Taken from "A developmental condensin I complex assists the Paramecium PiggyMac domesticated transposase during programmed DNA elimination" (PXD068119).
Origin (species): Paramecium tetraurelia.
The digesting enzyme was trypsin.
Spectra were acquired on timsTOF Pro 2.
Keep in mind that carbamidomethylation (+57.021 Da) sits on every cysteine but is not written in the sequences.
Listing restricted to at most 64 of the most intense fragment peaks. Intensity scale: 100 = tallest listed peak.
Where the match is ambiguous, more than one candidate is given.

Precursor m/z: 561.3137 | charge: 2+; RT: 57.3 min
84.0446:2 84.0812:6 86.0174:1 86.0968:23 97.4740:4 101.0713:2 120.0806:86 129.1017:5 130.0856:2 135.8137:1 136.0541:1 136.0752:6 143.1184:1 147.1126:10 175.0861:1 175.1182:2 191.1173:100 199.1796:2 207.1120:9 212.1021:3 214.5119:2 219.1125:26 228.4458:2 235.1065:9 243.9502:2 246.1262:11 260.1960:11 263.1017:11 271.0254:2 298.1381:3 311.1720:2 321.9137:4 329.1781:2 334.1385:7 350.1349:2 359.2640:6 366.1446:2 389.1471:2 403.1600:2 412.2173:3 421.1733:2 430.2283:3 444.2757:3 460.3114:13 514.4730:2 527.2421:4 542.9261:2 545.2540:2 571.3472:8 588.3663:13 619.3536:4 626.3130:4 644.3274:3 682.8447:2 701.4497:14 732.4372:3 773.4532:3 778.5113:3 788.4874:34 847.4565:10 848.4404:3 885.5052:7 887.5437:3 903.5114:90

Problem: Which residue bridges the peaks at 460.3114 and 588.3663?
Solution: Observed difference: 128.0549. Matching residue: glutamine (Q). Residue mass: 128.0586.

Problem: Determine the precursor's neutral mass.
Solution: 1120.613 Da, i.e. (m/z − 1.00728) × 2.

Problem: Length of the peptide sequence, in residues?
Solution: 10 residues in total.

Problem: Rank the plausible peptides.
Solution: AFDSLQTVLK
Match confidence: high, 99%

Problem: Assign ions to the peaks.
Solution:
| m/z | ion |
|---|---|
| 84.0446 | imm. Q-NH3 |
| 84.0812 | imm. K-NH3 |
| 86.0968 | imm. L/I |
| 101.0713 | imm. Q |
| 120.0806 | imm. F |
| 129.1017 | y1-H2O |
| 130.0856 | y1-NH3 |
| 147.1126 | y1 |
| 191.1173 | a2 |
| 219.1125 | b2 |
| 235.1065 | internal-FD-CO |
| 260.1960 | y2 |
| 263.1017 | internal-FD |
| 311.1720 | internal-SLQ-H2O |
| 329.1781 | internal-SLQ |
| 334.1385 | b3 |
| 350.1349 | internal-FDS |
| 359.2640 | y3 |
| 403.1600 | b4-H2O |
| 421.1733 | b4 |
| 430.2283 | internal-SLQT |
| 460.3114 | y4 |
| 571.3472 | y5-NH3 |
| 588.3663 | y5 |
| 701.4497 | y6 |
| 788.4874 | y7 |
| 885.5052 | y8-H2O |
| 903.5114 | y8 |

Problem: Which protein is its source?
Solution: Uncharacterized protein (GSPATT00022104001, A0E0W9), residues 135 to 144; the same sequence is also encoded elsewhere (other genes: 1).

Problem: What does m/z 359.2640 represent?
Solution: m/z 359.2640 is identified as y3, representing the last 3 residues (VLK), charge 1+.